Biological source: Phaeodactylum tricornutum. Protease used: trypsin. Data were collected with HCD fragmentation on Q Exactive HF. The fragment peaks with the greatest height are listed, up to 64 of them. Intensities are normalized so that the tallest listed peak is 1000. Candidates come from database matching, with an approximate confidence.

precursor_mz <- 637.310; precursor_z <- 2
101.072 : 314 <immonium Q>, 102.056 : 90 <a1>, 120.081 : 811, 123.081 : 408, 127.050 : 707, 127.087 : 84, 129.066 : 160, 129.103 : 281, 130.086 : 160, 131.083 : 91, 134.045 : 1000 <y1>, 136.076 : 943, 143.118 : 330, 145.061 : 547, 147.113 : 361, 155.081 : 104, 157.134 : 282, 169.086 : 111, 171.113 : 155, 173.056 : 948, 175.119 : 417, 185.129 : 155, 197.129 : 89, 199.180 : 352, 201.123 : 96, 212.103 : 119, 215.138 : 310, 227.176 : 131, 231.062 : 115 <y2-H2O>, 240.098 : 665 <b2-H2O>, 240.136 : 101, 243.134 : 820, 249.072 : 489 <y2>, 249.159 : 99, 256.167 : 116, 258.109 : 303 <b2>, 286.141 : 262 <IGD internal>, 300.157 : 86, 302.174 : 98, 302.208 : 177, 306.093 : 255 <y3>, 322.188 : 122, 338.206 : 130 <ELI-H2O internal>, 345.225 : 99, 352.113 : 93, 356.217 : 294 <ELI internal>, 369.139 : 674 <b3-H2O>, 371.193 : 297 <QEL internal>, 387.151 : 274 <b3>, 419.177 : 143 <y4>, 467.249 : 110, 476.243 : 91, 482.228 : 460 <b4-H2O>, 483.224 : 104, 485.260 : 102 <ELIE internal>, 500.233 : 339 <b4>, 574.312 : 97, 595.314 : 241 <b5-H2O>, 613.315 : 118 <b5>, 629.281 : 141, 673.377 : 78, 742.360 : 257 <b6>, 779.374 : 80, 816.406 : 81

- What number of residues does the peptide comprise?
  A total of 11 residues.

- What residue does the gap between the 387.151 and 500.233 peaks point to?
  Observed difference: 113.082. Matching residue: leucine or isoleucine (L/I). Residue mass: 113.084.

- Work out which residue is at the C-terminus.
  Aspartate (D).

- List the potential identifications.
  EQELIELIGDD
Confidence in the match: near certain, 99%

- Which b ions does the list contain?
  b2, b3, b4, b5 and b6.